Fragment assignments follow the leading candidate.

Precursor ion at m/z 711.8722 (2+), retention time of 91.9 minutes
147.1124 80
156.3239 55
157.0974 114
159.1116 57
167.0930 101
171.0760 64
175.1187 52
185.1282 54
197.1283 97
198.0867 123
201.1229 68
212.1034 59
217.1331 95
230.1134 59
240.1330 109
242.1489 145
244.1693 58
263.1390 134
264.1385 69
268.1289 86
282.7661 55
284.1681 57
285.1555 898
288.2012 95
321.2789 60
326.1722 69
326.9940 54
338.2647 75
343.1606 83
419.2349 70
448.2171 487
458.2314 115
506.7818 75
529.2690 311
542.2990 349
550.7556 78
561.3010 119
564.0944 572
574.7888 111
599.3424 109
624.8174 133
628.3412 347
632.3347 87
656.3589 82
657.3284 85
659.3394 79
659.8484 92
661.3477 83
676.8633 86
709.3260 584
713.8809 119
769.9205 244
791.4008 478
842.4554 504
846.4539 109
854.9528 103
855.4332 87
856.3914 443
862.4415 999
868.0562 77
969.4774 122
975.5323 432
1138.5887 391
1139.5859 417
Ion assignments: 147.1124 y1; 284.1681 y2; 458.2314 y4; 529.2690 y5; 628.3412 y6; 791.4008 y7; 862.4415 y8; 975.5323 y9; 1138.5887 y10; 157.0974 b1; 285.1555 b2; 448.2171 b3; 561.3010 b4; 632.3347 b5; 1139.5859 b10; 624.8174 y11-H2O(2+); 268.1289 b2-NH3; 185.1282 int LA; 263.1390 int YV
Call: [+43.0058]-IQYLAYVASSHK 99%
Modified residues: carbamylation on the N-terminus; Calculated monoisotopic mass: 1421.7303 Da; Precursor mass error: -0.3 ppm; Explained intensity: 49%; Species: Homo sapiens

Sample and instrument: The biological source of the sample is Homo sapiens. The sample: strain: NB4; material: cells; medium: RPMI-1640; method: label-free nanoLC-MS/MS, Q Exactive, Top10 HCD. The data were collected using HCD fragmentation.